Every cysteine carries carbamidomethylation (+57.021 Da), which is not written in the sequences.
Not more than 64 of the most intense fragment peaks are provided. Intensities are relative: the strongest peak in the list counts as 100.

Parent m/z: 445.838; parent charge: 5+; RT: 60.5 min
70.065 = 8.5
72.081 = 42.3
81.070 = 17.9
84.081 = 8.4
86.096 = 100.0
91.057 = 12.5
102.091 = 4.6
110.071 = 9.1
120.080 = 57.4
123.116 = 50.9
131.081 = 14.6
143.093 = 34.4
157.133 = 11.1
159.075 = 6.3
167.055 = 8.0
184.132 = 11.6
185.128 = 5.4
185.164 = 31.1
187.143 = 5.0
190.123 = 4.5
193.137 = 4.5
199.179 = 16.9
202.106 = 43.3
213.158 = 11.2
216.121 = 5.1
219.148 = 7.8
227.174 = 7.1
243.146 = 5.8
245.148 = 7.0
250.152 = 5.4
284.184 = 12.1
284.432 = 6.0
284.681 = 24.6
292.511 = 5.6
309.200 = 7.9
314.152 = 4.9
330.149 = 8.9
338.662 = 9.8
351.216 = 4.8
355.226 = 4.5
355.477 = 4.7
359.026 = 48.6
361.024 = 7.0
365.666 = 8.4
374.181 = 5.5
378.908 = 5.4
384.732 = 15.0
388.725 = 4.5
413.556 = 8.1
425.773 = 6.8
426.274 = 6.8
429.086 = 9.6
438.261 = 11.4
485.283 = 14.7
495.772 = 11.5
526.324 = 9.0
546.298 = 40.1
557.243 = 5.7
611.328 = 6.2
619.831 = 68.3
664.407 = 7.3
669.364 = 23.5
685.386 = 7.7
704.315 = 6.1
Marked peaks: imm(P) = 70.065; imm(V) = 72.081; imm(K-NH3) = 84.081; imm(L/I) = 86.096; imm(H) = 110.071; imm(F) = 120.080; a2 = 131.081; AI-CO internal = 157.133; b2 = 159.075; AI internal = 185.128; IV-CO internal = 185.164; IV internal = 213.158; y7+++ = 292.511; y6++ = 388.725; y10+++ = 413.556; y7++ = 438.261; y8++ = 495.772; y9++ = 546.298; b5 = 557.243; y10++ = 619.831; y11++ = 669.364; b6 = 704.315
What it could be: {"GTHFNFAIVFTDVKRPGYR": 0.99}
Calculated mass: 2224.1542 Da
Cleavages seen: 9 of 18
From protein: Histone deacetylase complex subunit SAP18 (SAP18, O00422)
Residues: 84-102
Protein's organism: Homo sapiens
Observed mass: 2224.154 Da
Residues whose order the peaks leave open: G1-T2, H3-N5, A7-I8, K14-R19

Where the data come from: In terms of species, the sample is from Homo sapiens. The study maps where in the cell proteins are degraded by the proteasome in U2OS osteosarcoma cells. It combines proteasome inhibitor treatment with SILAC quantitative proteomics and subcellular fractionation into nuclear, cytosolic, membrane and cytoskeletal compartments, followed by protein or peptide fractionation before LC-MS. Experimental condition: strain: U2OS; material: cells; method: SILAC labelling, Q Exactive. For digestion, trypsin was used. Fragmentation technique: HCD.